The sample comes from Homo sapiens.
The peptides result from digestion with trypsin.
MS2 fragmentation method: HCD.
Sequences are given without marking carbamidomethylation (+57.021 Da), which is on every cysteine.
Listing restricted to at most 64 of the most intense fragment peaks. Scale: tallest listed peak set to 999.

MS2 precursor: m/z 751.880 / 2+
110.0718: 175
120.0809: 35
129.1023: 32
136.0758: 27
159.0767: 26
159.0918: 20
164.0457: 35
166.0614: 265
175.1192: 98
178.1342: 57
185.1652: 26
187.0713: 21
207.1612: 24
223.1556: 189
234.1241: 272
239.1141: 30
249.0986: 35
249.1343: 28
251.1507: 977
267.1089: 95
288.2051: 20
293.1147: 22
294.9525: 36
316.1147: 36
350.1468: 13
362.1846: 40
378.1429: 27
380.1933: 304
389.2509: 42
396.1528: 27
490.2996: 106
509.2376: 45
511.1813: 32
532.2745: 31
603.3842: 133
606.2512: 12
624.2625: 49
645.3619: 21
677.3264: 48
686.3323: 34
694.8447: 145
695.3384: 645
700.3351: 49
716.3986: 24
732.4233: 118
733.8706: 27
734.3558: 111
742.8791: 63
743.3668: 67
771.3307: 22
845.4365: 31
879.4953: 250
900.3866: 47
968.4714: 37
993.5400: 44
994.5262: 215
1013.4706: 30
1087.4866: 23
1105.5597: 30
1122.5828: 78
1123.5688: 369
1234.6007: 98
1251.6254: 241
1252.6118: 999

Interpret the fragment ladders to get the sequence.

Given a precursor m/z of 751.880 and a charge of 2+, the neutral mass equals 1501.745 Da.

Start at 19.018 (water plus a proton) and follow the y series from the C-terminus:
y1 175.1192: +156.1014 = R
y2 288.2051: +113.0859 = L/I
y3 389.2509: +101.0458 = T
y4 490.2996: +101.0487 = T
y5 603.3842: +113.0846 = L/I
y6 732.4233: +129.0391 = E
y7 879.4953: +147.0720 = F
y8 994.5262: +115.0309 = maybe D
y9 1123.5688: +129.0426 = E
y10 1252.6118: +129.0430 = E
Delta mass, final y ion to intact peptide (MH+): 250.14 = a gap that fits H + L/I (order open)

For the b series, read from the N-terminus and start from a proton (1.007):
b2 251.1507: +250.1434 = a gap that fits H + L/I (order open)
b3 380.1933: +129.0426 = E
b4 509.2376: +129.0443 = E
b5 624.2625: +115.0249 = maybe D
b6 771.3307: +147.0682 = F
b7 900.3866: +129.0559 = E
b8 1013.4706: +113.0840 = L/I

Sequence with mass gaps: [250.1434]EE[115.0249]FELTTLR. Mass does not tell L from I, so L stands for either.

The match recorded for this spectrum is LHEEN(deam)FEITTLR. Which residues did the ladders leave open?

250.1434 = LH (calculated 250.143)
115.0249 = N(deam) (calculated 115.027)
The whole peptide comes to 1501.741 Da, against 1501.745 measured.

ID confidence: high, 99%
Peak annotations: y1 = 175.12; y2 = 288.21; y3 = 389.25; y4 = 490.30; y5 = 603.38; y6 = 732.42; y7 = 879.50; y8 = 994.53; y9 = 1123.57; y10 = 1252.61; y11++ = 695.34; b2 = 251.15; b3 = 380.19; b4 = 509.24; b5 = 624.26; b6 = 771.33; b7 = 900.39; b8 = 1013.47; y9-H2O = 1105.56; y10-H2O = 1234.60; y11-H2O++ = 686.33; b3-H2O = 362.18; b5-H2O = 606.25; a2 = 223.16; precursor-H2O++ = 742.88; precursor-NH3++ = 743.37; int. HE-CO = 239.11; int. HE-H2O = 249.10; int. HE = 267.11; int. HEE-H2O = 378.14; int. HEE = 396.15; int. HEEN(deam) = 511.18; Imm-H = 110.07; Imm-F = 120.08